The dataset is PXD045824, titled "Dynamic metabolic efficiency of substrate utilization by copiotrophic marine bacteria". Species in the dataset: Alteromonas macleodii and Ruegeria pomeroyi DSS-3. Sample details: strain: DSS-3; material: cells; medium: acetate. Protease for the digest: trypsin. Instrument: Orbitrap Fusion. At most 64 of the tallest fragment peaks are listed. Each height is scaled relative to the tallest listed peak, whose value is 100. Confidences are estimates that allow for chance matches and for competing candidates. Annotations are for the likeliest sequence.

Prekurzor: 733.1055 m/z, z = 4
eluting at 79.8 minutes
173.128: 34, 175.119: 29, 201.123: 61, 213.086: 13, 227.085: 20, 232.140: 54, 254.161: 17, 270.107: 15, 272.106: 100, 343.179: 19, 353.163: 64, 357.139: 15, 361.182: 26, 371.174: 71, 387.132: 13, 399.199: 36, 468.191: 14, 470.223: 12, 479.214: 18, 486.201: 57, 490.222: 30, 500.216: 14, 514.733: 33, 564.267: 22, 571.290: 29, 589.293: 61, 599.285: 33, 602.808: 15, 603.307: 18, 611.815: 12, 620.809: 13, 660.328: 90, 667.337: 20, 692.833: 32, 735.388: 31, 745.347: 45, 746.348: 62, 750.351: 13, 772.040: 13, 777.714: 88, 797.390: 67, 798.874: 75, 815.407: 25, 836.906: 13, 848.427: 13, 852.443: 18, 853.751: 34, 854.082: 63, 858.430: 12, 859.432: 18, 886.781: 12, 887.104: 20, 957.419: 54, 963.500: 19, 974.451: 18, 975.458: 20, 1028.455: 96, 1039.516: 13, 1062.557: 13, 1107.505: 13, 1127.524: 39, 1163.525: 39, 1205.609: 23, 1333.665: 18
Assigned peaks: 175.12 y1 +R | 232.14 y2 +G | 361.18 y3 +E | 490.22 y4 +E | 589.29 y5 +V | 660.33 y6 +A | 797.39 y7 +H | 399.20 y7^2+ | 957.42 y8 +C[Carbamidomethyl] | 479.21 y8^2+ | 1028.46 y9 +A | 514.73 y9^2+ | 1127.52 y10 +V | 564.27 y10^2+ | 620.81 y11^2+ +L | 692.83 y13^2+ +GS | 750.35 y14^2+ +D | 798.87 y15^2+ +P | 777.71 y21^3+ | 815.41 y22^3+ +L | 853.75 y23^3+ +D | 886.78 y24^3+ +V | 272.11 b2 +C[Pyro-carbamidomethyl]K | 371.17 b3 +V | 486.20 b4 +D | 599.29 b5 +L | 852.44 b7 +PR | 1205.61 b10 +PQQ | 603.31 b10^2+ | 1333.67 b11 +Q | 667.34 b11^2+ | 353.16 b3-H2O | 468.19 b4-H2O | 343.18 a3 | 571.29 a5 | 173.13 internal SL-CO | 201.12 internal SL | 213.09 internal PD | 254.16 internal PR | 270.11 internal PDG | 357.14 internal PDGS | 470.22 internal PDGSL | 735.39 internal PRPQQQ | 854.08 y23^3+ isotope
Peptide matches: {"C[Pyro-carbamidomethyl]KVDLPRPQQQPDGSLVAC[Carbamidomethyl]HAVEEGR": 0.75}